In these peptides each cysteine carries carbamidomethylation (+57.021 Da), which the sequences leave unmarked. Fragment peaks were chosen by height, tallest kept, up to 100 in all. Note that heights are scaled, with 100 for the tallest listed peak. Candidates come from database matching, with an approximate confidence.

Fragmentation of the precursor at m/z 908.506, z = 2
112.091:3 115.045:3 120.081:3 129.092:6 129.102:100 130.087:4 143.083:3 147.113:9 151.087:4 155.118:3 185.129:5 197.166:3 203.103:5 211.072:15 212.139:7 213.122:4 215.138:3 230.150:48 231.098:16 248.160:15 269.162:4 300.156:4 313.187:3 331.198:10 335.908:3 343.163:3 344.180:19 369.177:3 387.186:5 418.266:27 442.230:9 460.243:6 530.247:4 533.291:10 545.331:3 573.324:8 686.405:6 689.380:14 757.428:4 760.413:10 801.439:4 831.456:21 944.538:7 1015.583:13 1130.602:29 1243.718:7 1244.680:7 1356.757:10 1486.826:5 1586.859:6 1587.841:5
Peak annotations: 147.11 (y1 +K) | 248.16 (y2 +T) | 418.27 (y4 +GL) | 533.29 (y5 +D) | 689.38 (y7 +GV) | 760.41 (y8 +A) | 831.46 (y9 +A) | 944.54 (y10 +I) | 1015.58 (y11 +A) | 1130.60 (y12 +D) | 1356.76 (y14 +LI) | 1586.86 (y16 +TE) | 230.15 (b2 +TK) | 331.20 (b3 +T) | 460.24 (b4 +E) | 573.32 (b5 +L) | 686.41 (b6 +I) | 801.44 (b7 +D) | 129.10 (y1-18) | 130.09 (y1-17) | 212.14 (b2-18) | 213.12 (b2-17) | 313.19 (b3-18) | 442.23 (b4-18) | 545.33 (a5) | 143.08 (int. AA) | 185.13 (int. AI) | 203.10 (int. TE-28) | 215.14 (int. LT) | 231.10 (int. TE) | 300.16 (int. IDA) | 343.16 (int. AGVD) | 344.18 (int. TEL) | 387.19 (int. DGLT)
Suggested sequence: TKTELIDAIAAGVDGLTK (confidence 0.99)
Mods: none
Chemical formula: C79H138N20O28
Monoisotopic mass: 1814.9989 Da
Source protein: DNA-binding protein HU family (hupB2, Q0K5I0)
Taxon: Cupriavidus necator
Neutral mass: 1814.997 Da
Order taken from the database: T1-K2, G12-V13, G15-L16

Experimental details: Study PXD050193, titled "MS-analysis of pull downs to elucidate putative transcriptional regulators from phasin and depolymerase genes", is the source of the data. The sample was obtained from Cupriavidus necator H16. The sample: strain: Re2058/pCB113 (derived from H16); material: promoter pull-down eluate from crude protein extract; medium: mineral salts medium with canola oil and urea; treatment: promoter DNA pull-down. Cleavage enzyme: trypsin. Which instrument? Q Exactive HF. These are deconvoluted peaks, so an ion of higher charge, the precursor included, can appear at its 1+ m/z.